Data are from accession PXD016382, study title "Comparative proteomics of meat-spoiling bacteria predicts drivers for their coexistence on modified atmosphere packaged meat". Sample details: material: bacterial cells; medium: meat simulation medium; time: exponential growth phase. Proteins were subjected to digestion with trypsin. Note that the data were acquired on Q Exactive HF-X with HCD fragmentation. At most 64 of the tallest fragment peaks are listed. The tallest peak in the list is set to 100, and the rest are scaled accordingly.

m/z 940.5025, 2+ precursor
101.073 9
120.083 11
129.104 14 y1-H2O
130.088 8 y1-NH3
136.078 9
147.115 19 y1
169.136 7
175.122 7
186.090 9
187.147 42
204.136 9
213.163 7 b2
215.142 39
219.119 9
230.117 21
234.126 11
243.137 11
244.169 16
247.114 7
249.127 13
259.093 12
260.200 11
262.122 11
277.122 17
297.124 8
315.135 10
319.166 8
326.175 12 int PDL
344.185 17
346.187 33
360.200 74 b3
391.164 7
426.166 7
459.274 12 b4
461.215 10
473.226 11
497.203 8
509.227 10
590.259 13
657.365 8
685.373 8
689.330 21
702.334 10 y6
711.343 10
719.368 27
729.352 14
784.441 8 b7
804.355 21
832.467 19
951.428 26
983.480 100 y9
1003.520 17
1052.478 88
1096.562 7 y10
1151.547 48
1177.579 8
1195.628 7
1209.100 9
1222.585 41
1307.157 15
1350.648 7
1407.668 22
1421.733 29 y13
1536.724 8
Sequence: VIM(+15.99)VPDLIPPSPEAEEK
Assignment confidence: 0.90
Modified residues: oxidation on M3; Molecular formula: C84H138N18O28S; Calculated mass: 1878.9649 Da; Matched intensity: 26%; Backbone bonds with an ion: 7 of 16; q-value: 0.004; Order taken from the database: V1-I2, P5-L7, P9-S11, P12-E16
Likely co-fragmented peptide: TLEEGQAVTFDVEDGNR, 2+, precursor 940.45. Ions: 175.122 = y1; 215.142 = b2; 344.185 = b3; 346.187 = y3; 461.215 = y4; 473.226 = b4; 590.259 = y5; 689.330 = y6; 729.352 = b7; 804.355 = y7; 951.428 = y8; 1052.478 = y9; 1151.547 = y10; 1222.585 = y11; 1350.648 = y12; 1407.668 = y13